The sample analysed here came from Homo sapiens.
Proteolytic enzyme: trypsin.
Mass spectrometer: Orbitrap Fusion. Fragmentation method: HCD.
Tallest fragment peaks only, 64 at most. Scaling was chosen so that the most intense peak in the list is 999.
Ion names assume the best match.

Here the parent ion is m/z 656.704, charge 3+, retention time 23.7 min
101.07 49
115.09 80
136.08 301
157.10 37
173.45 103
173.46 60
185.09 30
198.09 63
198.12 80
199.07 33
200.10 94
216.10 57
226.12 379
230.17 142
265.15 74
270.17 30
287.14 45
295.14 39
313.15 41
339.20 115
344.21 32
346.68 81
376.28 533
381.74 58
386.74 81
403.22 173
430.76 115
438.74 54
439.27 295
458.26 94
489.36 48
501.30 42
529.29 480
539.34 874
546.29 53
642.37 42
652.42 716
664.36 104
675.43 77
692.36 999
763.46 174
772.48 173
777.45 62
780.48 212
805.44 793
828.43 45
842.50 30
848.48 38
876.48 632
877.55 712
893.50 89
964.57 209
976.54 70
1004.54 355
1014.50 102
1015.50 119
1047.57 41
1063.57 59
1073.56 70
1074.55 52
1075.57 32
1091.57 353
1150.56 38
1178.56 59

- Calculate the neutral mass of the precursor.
  Result 1967.090 Da; calc: (m/z − 1.00728) × 3.

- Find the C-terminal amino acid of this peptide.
  Residue: lysine (K).

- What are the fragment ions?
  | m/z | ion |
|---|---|
| 692.36 | b(4) |
| 539.34 | y(2) |
| 805.44 | b(5) |
| 652.42 | y(3) |
| 876.48 | b(6) |
| 376.28 | y(1) |
| 529.29 | b(3) |
| 226.12 | internal PQ |
| 1004.54 | b(7) |
| 1091.57 | b(8) |
| 136.08 | Y immonium |
| 439.27 | y(5)^2+ |
| 780.48 | y(4) |
| 964.57 | y(6) |
| 763.46 | y(4)-NH3 |
| 230.17 | tag ion |
| 339.20 | internal PQL |
| 430.76 | y(5)-NH3^2+ |
| 664.36 | a(4) |
| 200.10 | internal AQ |
| 458.26 | b(2) |
| 198.12 | internal PQ-CO |
| 1073.56 | b(8)-H2O |
| 976.54 | a(7) |
| 198.09 | internal QS-H2O |
| 777.45 | a(5) |
| 1063.57 | a(8) |
| 216.10 | internal QS |
| 1074.55 | b(8)-NH3 |
| 101.07 | Q immonium |
| 287.14 | internal AQS |
| 501.30 | a(3) |
| 313.15 | internal QSP |
| 295.14 | internal QSP-H2O |
| 848.48 | a(6) |
| 157.10 | internal SP-CO |
| 344.21 | b(1) |
| 185.09 | internal SP |
| 270.17 | y(2)^2+ |

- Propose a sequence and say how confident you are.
  * [TMT6plex]-NNAYLAQSPQLYK[TMT6plex] (confidence 99%)

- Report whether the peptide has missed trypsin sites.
  No missed sites.

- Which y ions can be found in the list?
  y1, y2, y3, y4, y5 and y6.

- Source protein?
  Aspartate--tRNA ligase, cytoplasmic (DARS1, P14868), residues 242 to 254.